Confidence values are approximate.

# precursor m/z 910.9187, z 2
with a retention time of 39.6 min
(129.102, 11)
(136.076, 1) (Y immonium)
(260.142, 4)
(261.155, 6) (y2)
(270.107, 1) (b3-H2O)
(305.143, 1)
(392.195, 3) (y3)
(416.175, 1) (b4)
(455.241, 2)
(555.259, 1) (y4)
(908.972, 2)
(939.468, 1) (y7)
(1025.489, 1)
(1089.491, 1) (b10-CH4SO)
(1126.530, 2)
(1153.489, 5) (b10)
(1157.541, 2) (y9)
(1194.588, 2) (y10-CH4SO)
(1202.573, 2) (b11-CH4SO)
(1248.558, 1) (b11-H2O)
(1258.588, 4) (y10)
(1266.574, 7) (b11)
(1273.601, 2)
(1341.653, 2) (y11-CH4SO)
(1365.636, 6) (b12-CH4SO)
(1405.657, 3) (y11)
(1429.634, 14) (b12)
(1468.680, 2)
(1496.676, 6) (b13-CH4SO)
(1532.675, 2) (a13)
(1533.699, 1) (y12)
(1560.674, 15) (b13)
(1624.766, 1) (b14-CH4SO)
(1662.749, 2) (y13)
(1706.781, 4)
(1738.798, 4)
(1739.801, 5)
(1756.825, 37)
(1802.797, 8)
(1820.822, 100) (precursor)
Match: GTEQFTAM(+15.99)RDLYMKN (confidence 99%)
PTMs: oxidation on M8; Calculated mass: 1819.8233 Da; Mass error: -0.3 ppm; Share of listed intensity explained: 70%; Precursor neutral mass: 1819.823 Da; Stretches of unproven order: G1-T2, A7-M8, R9-D10, K14-N15

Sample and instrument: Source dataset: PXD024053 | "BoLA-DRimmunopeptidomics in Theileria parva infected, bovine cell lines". Taxon: Bos taurus. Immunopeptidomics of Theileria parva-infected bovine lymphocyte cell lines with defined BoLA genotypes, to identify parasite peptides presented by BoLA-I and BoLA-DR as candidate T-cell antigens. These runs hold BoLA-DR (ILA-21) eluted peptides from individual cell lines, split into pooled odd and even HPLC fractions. The peptides were measured without protease digestion.